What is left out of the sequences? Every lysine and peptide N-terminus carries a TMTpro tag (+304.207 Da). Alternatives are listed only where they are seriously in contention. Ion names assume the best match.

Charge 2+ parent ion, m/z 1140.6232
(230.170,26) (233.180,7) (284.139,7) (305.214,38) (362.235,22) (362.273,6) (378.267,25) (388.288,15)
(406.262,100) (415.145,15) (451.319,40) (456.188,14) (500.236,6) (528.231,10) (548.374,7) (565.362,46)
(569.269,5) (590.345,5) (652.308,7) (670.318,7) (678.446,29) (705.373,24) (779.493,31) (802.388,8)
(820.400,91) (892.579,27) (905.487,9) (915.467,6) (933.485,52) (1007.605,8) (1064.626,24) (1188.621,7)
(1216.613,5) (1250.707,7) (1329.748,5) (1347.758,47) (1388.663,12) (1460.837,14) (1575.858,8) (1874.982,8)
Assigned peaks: PW internal at 284.139; whole tag at 305.214; a1 at 378.267; b1 at 406.262; PSDD internal at 415.145; y1 at 451.319; PWGD internal at 456.188; PSDDL internal at 528.231; y2 at 565.362; PWGDL internal at 569.269; b3 at 590.345; PWGDLT internal at 670.318; y3 at 678.446; b4 at 705.373; y4 at 779.493; b5-H2O at 802.388; b5 at 820.400; y5 at 892.579; a6 at 905.487; b6-H2O at 915.467; b6 at 933.485; y6 at 1007.605; y7 at 1064.626; a8 at 1188.621; b8 at 1216.613; y8 at 1250.707; y9-H2O at 1329.748; y9 at 1347.758; b10 at 1388.663; y10 at 1460.837; y11 at 1575.858; y14 at 1874.982
Likeliest peptide: TPSDDLPWGDLTLNK, firm
Modified residues: only the fixed ones
Monoisotopic mass: 2279.2295 Da
Source protein: Junctional sarcoplasmic reticulum protein 1 (Jsrp1, Q3MI48)
Residues: 116-130
Protein's organism: Mus musculus
Observed mass: 2279.232 Da
Order taken from the database: P2-S3

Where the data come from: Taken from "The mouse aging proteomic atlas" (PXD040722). Source organism: Mus musculus. Experimental condition: strain: C57BL/6J; genotype: wild type; mixed in run: ages 6, 15, 24 and 30 months. Proteolysis: trypsin. Source instrument: Orbitrap Fusion Lumos.